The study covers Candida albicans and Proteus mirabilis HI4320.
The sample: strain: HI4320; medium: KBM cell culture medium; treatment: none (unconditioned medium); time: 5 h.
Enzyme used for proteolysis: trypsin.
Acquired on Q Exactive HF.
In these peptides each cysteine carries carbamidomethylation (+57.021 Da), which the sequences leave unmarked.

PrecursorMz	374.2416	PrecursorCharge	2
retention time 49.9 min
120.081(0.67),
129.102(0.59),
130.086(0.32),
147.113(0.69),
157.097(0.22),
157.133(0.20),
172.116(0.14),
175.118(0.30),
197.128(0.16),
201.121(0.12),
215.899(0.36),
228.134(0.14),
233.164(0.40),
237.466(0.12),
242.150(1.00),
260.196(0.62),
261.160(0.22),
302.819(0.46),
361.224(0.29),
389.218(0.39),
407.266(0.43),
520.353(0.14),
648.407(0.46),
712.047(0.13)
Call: VGAIFLK, 99%
Modified residues: none
Calculated mass: 746.4691 Da
Mass error: -0.6 ppm
Share of listed intensity explained: 73%
Source protein: Phosphatidylserine decarboxylase proenzyme (psd, B4F1Z5)
Location: 235-241
Protein's organism: Proteus mirabilis
Precursor neutral mass: 746.469 Da
Assigned peaks:
GAI internal	242.150
y1	147.113
F immonium	120.081
y2	260.196
a2	129.102
y6	648.407
y3	407.266
IF-CO internal	233.164
GAIF internal	389.218
y1-NH3	130.086
b2	157.097
IF internal	261.160
y4	520.353
b3	228.134